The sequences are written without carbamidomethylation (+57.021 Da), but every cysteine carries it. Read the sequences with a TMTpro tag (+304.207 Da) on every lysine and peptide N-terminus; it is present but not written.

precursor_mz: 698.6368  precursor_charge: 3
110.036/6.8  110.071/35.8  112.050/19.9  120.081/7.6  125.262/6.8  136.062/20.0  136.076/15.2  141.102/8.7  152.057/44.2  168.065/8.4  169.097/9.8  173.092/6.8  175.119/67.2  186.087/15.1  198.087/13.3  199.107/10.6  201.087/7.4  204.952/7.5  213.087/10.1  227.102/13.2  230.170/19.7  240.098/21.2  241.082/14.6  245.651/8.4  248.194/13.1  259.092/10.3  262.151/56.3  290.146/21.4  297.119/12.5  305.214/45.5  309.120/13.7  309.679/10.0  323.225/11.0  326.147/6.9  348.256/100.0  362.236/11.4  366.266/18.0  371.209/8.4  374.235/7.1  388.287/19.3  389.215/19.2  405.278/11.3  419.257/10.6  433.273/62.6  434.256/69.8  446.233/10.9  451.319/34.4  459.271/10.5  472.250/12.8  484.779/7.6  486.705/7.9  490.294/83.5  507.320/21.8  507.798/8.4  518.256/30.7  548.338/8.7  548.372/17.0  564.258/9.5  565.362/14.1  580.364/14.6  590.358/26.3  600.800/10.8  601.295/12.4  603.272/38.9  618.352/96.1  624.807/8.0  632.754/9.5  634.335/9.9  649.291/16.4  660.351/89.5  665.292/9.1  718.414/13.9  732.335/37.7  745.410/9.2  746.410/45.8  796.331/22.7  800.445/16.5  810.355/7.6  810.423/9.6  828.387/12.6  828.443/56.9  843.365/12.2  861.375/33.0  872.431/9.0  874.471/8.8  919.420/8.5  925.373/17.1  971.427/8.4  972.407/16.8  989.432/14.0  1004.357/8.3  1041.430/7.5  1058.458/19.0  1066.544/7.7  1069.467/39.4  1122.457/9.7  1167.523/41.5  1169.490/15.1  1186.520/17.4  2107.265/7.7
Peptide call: GAGQQQS(+79.97)QEM(+15.99)MEVDR
Confidence: 0.55
Alternative assignments: GAGQQQS(+79.97)QEMM(+15.99)EVDR (confidence 0.40)
Same sequence; the site is what is uncertain.
Source protein: Protein phosphatase 1 regulatory subunit 7 (Ppp1r7, Q5HZV9) | Location: 6-20 | Observed mass: 2092.889 Da
Identified fragments, taking the likeliest candidate: y1 (175.119), y2 (290.146), whole tag (305.214), b1 (362.236), y3 (389.215), a2 (405.278), b2 (433.273), b3 (490.294), y4 (518.256), a4 (590.358), b4 (618.352), y5 (649.291), a5 (718.414), y6-CH4SO (732.335), b5 (746.410), y6 (796.331), y7-CH4SO (861.375), b6 (874.471), y7 (925.373), y8-CH4SO (989.432), y9-H3PO4 (1122.457)

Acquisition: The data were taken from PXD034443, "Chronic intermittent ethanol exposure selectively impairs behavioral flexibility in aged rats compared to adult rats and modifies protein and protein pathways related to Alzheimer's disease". Species of origin: Rattus norvegicus. Hippocampus homogenized in 8 M urea/HEPES by sonication, reduced with TCEP, alkylated with iodoacetamide, trypsin digested; TMTpro labelled, fractionated, phosphopeptides enriched for phospho runs; analysed on Q Exactive HF. Sample details: material: hippocampus; time: aged (70 weeks old at start); extract: phosphopeptide enrichment; tmt mix: ethanol gavage and water gavage rats; fraction: 11. Digestion protease: trypsin. MS/MS acquired on Q Exactive HF.